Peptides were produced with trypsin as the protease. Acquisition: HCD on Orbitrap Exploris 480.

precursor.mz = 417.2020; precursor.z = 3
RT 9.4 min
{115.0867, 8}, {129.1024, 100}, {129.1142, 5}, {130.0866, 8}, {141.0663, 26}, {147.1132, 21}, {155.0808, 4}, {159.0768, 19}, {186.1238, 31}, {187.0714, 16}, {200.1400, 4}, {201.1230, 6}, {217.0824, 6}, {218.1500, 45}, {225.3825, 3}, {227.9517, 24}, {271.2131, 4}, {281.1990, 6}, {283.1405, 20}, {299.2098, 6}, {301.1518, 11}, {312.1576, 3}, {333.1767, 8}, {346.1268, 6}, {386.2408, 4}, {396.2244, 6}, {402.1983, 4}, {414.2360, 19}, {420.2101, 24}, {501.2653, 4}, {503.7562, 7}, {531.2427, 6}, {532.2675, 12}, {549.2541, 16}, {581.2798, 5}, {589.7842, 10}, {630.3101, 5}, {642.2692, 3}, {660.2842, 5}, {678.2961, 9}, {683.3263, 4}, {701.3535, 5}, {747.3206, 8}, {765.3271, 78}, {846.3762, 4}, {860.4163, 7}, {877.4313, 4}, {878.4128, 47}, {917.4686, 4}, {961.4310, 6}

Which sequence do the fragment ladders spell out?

The precursor ion at m/z 417.2020 carries charge 3+, so its neutral mass is 1248.584 Da.

y series read C-terminus first; origin at water plus a proton (19.018):
y1 147.1132: +128.0954 = K
y2 218.1500: +71.0368 = A
y3 333.1767: +115.0267 = D
y4 420.2101: +87.0334 = S
y5 549.2541: +129.0440 = maybe E
y6 678.2961: +129.0420 = E
y7 765.3271: +87.0310 = S
y8 878.4128: +113.0857 = L/I
Gap from the last y ion to MH+: 371.18 = a gap, not read here

b series, read from the N-terminus, starting from a proton (1.007):
b? 187.0714: +186.0641 = possibly W, or A + D, or E + G
b? 701.3535: +514.2821 = a gap, not read here

b 187.0714 plus y 878.4128 differs from the neutral mass plus two protons by 185.11 = possibly G + K

Result: (186.0641 Da)(185.11 Da)LSE(129.0440 Da)SDAK, incomplete where a mass is shown. Mass does not tell L from I, so L stands for either.

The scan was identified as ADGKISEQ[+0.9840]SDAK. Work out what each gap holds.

186.0641: AD, 186.064 by calculation
185.11: GK, 185.116 by calculation
129.0440: Q[+0.9840], 129.043 by calculation
The peptide's calculated mass is 1248.583 Da.

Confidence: 0.99
Peaks accounted for: 129.1024 -> y1-H2O, 130.0866 -> y1-NH3, 147.1132 -> y1, 159.0768 -> a2, 186.1238 -> int(GK), 187.0714 -> b2, 200.1400 -> y2-H2O, 201.1230 -> y2-NH3, 217.0824 -> int(SE), 218.1500 -> y2, 299.2098 -> int(GKI), 301.1518 -> int(DGK), 333.1767 -> y3, 346.1268 -> int(SEQ[+0.9840]), 386.2408 -> int(GKIS), 402.1983 -> y4-H2O, 414.2360 -> int(DGKI), 420.2101 -> y4, 503.7562 -> y9 2+, 531.2427 -> y5-H2O, 532.2675 -> y10 2+, 549.2541 -> y5, 589.7842 -> y11 2+, 660.2842 -> y6-H2O, 678.2961 -> y6, 701.3535 -> b7, 747.3206 -> y7-H2O, 765.3271 -> y7, 878.4128 -> y8